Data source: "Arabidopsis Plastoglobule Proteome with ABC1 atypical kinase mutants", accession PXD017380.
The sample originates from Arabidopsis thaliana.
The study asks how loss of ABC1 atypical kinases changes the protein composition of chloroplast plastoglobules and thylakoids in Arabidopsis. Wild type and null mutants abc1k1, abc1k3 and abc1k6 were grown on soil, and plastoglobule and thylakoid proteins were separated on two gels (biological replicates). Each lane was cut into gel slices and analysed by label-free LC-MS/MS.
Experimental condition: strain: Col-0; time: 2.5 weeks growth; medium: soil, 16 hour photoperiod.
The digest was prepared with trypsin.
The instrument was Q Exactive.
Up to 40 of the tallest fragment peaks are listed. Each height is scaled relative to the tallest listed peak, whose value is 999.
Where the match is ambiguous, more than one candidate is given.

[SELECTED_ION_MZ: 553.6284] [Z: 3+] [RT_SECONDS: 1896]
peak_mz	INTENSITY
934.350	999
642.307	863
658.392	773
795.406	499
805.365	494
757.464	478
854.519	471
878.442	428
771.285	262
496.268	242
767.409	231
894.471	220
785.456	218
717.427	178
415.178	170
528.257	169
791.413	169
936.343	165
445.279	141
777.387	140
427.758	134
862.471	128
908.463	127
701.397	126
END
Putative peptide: HYGGINYPVGGVGGIAK (high, 90%)
Modified residues: none
Mass error: +3.5 ppm
Share of listed intensity explained: 47%
Cleavages seen: 7 of 16
Measured neutral mass: 1657.863 Da
Marked peaks: 415.178 b4+, 427.758 y10++, 445.279 y5+, 528.257 b5+, 642.307 b6+, 658.392 y8+, 757.464 y9+, 805.365 b7+, 854.519 y10+